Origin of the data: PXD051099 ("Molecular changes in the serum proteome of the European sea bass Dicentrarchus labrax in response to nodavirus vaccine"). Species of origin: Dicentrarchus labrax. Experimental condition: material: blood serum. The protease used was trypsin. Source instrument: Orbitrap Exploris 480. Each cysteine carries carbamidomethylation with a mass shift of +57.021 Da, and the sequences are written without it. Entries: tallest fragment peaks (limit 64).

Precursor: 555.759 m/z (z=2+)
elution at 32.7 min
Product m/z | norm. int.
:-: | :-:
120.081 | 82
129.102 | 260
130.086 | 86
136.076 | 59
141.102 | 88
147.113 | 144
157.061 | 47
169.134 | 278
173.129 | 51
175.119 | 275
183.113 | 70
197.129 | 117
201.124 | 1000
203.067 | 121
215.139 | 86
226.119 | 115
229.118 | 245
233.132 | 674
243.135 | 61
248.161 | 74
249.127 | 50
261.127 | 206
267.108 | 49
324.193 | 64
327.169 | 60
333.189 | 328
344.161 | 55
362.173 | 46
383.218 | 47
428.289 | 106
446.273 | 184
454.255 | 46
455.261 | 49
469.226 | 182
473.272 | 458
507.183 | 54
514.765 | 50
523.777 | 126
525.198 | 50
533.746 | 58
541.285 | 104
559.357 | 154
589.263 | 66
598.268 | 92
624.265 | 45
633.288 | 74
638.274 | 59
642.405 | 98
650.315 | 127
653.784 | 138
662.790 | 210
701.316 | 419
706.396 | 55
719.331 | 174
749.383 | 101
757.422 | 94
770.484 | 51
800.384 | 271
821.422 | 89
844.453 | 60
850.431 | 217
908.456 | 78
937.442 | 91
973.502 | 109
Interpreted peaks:
| m/z | ion |
|---|---|
| 175.12 | y1 |
| 333.19 | y3 |
| 446.27 | y4 |
| 559.36 | y5 |
| 706.40 | y6 |
| 821.42 | y7 |
| 908.46 | y8 |
| 203.07 | b2 |
| 757.42 | y7-CH4SO |
| 844.45 | y8-CH4SO |
Candidate peptides:
#1 SN(+0.98)SDM(+15.99)LIGTR [90%]
Mods: deamidation on N2 and oxidation on M5 | Calculated monoisotopic mass: 1109.5023 Da | Matched intensity: 16% | Bonds covered: 7 of 9 | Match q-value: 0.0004 | Source protein: Sushi domain-containing protein (A0A8C4NNZ1) | Residues whose order the peaks leave open: S1-N2, G8-T9